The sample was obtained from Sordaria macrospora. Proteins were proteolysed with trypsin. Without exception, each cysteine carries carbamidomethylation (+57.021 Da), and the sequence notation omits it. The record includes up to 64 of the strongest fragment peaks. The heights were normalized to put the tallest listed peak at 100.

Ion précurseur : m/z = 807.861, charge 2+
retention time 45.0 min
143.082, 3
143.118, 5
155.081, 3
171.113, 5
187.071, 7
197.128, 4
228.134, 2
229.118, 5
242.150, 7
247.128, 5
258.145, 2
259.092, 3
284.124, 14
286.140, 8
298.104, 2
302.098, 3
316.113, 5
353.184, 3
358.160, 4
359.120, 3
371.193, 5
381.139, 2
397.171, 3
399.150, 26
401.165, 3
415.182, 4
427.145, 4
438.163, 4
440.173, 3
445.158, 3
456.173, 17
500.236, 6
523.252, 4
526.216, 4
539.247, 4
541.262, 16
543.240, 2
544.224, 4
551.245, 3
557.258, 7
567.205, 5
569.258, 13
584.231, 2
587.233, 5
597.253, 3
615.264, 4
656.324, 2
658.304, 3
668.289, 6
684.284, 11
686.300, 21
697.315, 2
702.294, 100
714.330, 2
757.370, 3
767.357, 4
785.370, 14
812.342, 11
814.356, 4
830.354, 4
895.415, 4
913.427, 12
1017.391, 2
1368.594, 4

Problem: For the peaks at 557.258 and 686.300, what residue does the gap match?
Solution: The gap amounts to 129.042; the matching residue is glutamate (E) at residue mass 129.043.

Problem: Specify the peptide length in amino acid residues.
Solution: A total of 16 residues.

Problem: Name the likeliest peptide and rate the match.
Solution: AAVEEGEVQPGEDGLD (high, 99%)

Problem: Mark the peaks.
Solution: b2 (143.08) | internal-AV-CO (143.12) | internal-PG (155.08) | internal-AV (171.11) | internal-EG (187.07) | internal-VQ (228.13) | y2-H2O (229.12) | b3 (242.15) | y2 (247.13) | internal-EE (259.09) | internal-PGE (284.12) | y3-H2O (286.14) | internal-EEG-H2O (298.10) | internal-GED (302.10) | internal-EEG (316.11) | b4-H2O (353.18) | internal-VEE (358.16) | internal-GEDG (359.12) | b4 (371.19) | internal-PGED (399.15) | y4-H2O (401.17) | internal-VEEG (415.18) | internal-EEGE (445.16) | internal-PGEDG (456.17) | b5 (500.24) | b6-H2O (539.25) | b6 (557.26) | internal-PGEDGL (569.26) | y6-H2O (587.23) | a7 (658.30) | b7-H2O (668.29) | y7-H2O (684.28) | b7 (686.30) | y7 (702.29) | a8 (757.37) | b8-H2O (767.36) | b8 (785.37) | y8-H2O (812.34) | y8 (830.35) | b9-H2O (895.42) | b9 (913.43) | b14 (1368.59)

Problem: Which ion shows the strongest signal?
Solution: Peak m/z 702.294 -> y7: the last 7 residues (PGEDGLD), charge 1+.

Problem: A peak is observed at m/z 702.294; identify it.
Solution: The signal at m/z 702.294 corresponds to y7, namely the last 7 residues (PGEDGLD), charge 1+.